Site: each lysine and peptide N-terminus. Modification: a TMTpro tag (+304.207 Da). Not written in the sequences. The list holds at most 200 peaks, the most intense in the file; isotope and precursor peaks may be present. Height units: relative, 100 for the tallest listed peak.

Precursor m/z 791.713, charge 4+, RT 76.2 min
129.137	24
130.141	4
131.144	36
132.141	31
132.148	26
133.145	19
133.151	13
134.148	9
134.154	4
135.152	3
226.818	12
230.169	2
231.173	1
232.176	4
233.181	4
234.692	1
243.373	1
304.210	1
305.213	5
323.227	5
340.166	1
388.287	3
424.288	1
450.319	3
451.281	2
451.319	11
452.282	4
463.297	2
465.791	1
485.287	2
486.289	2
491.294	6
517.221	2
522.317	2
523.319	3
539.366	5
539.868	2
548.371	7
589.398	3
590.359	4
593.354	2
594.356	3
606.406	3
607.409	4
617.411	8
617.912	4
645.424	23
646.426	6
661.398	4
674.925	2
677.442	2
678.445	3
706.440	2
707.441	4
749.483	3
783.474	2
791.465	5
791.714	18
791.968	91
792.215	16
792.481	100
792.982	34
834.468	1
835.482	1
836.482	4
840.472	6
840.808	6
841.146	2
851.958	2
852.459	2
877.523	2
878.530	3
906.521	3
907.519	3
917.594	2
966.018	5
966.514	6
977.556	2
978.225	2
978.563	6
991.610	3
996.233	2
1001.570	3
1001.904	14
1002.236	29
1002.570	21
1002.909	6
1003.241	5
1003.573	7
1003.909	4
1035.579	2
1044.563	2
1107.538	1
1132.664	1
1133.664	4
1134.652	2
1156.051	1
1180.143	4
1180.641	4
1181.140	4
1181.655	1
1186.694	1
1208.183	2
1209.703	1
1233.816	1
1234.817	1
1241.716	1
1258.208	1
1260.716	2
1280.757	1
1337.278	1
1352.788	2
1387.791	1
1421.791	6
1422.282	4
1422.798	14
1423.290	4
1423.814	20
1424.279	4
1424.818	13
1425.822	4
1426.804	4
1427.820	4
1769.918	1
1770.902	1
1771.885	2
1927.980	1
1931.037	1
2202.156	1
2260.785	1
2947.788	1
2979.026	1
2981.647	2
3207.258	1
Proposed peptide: WVAMGEEYKLDGVKPPK
Probability correct: 99%
Modifications: only the fixed ones
Monoisotopic mass: 3162.8258 Da
Explained intensity: 35%
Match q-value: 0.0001
Ion assignments:
131.144	reporter
132.141	reporter
132.148	reporter
129.137	reporter
645.424	y3
133.145	reporter
791.714	precursor(4+)
133.151	reporter
451.319	y1
134.148	reporter
617.411	y6(2+)
548.371	y2
840.808	b14(3+) isotope
646.426	y3 isotope
491.294	b1
840.472	b14(3+)
966.514	b11(2+) isotope
966.018	b11(2+)
539.366	y4(2+)
305.213	tag ion
130.141	reporter
134.154	reporter
661.398	b3
617.912	y6(2+) isotope
590.359	b2
589.398	internal GVK
135.152	reporter
463.297	a1
841.146	b14(3+) 2nd isotope
851.958	b9(2+)
852.459	b9(2+) isotope
674.925	y7(2+)
539.868	y4(2+) isotope
1107.538	b7
1337.278	y16(2+)
1233.816	y6
1234.817	y6 isotope
1931.037	b11
1186.694	y13(2+)

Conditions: Proteins were subjected to digestion with trypsin. The measurements were made on Orbitrap Fusion Lumos.